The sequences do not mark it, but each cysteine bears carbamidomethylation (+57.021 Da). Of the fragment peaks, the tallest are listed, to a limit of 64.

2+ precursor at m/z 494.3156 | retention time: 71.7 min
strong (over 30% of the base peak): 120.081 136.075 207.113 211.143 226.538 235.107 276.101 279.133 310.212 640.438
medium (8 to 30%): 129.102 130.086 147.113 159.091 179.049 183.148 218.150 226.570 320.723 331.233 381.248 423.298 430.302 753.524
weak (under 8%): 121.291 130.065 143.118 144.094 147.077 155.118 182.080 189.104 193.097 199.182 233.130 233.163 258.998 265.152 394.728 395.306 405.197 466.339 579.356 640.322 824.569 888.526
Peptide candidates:
  YAIPIVIAK: 99%
PTMs: none
Elemental formula: C49H82N10O11
Bond coverage: 6 of 8
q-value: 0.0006
Protein match: DNA-directed RNA polymerase subunit omega (rpoZ, A0ABX5QSR3)
Taxon: Fervidobacterium changbaicum
Precursor neutral mass: 986.617 Da
Order taken from the database: Y1-A2, P4-I5
Ions assigned: 129.102 y1-H2O | 130.086 y1-NH3 | 136.075 Y immonium | 147.113 y1 | 183.148 int. IP-CO | 207.113 a2 | 211.143 int. IP | 218.150 y2 | 235.107 b2 | 310.212 int. PIV | 320.723 y6^2 | 331.233 y3 | 423.298 int. IPIV | 430.302 y4 | 640.438 y6 | 753.524 y7

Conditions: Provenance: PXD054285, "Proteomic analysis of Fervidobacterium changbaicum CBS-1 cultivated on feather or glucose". The sample analysed here came from Fervidobacterium changbaicum. Sample details: strain: CBS-1; genome: CP026721. The peptides come from proteins digested with trypsin. Note that the instrument was Orbitrap Exploris 480.